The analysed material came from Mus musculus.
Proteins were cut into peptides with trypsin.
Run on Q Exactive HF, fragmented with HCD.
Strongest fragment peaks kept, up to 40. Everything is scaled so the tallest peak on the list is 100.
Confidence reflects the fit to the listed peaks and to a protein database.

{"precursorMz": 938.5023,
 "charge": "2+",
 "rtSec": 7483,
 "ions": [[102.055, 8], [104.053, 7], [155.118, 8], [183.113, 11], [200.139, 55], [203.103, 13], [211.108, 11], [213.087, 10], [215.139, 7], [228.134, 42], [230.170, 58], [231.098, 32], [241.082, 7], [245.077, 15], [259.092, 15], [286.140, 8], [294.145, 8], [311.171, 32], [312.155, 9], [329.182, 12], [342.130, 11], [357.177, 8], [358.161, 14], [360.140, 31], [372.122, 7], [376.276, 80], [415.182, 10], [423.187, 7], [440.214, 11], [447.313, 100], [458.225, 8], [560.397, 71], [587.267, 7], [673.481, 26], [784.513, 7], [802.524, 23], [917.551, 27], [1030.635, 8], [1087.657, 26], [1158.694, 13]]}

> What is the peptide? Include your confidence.
NLTEEMAGLDEIIAK[TMT6plex], probability 0.99

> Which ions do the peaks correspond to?
| m/z | ion |
|---|---|
| 447.313 | y2 |
| 376.276 | y1 |
| 560.397 | y3 |
| 230.170 | cleaved tag |
| 200.139 | a2 |
| 228.134 | b2 |
| 231.098 | internal TE |
| 311.171 | b3-H2O |
| 360.140 | internal TEE |
| 917.551 | y6 |
| 673.481 | y4 |
| 1087.657 | y8 |
| 802.524 | y5 |
| 245.077 | internal DE |
| 259.092 | internal EE |
| 358.161 | internal LDE |
| 1158.694 | y9 |
| 203.103 | internal TE-CO |
| 329.182 | b3 |
| 440.214 | b4-H2O |
| 211.108 | b2-NH3 |
| 342.130 | internal TEE-H2O |
| 415.182 | internal GLDE |
| 213.087 | internal TE-H2O |
| 312.155 | b3-NH3 |
| 357.177 | internal AGLD |
| 286.140 | internal GLD |
| 102.055 | imm(E) |
| 458.225 | b4 |
| 1030.635 | y7 |
| 104.053 | imm(M) |
| 215.139 | internal LT |
| 241.082 | internal EE-H2O |
| 587.267 | b5 |
| 784.513 | y5-H2O |

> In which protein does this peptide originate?
Myosin-6 (Myh6, Q02566), residues 979 to 993.

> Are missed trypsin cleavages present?
None.

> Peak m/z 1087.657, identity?
You are looking at y8 at m/z 1087.657, which corresponds to the last 8 residues (GLDEIIAK), charge 1+.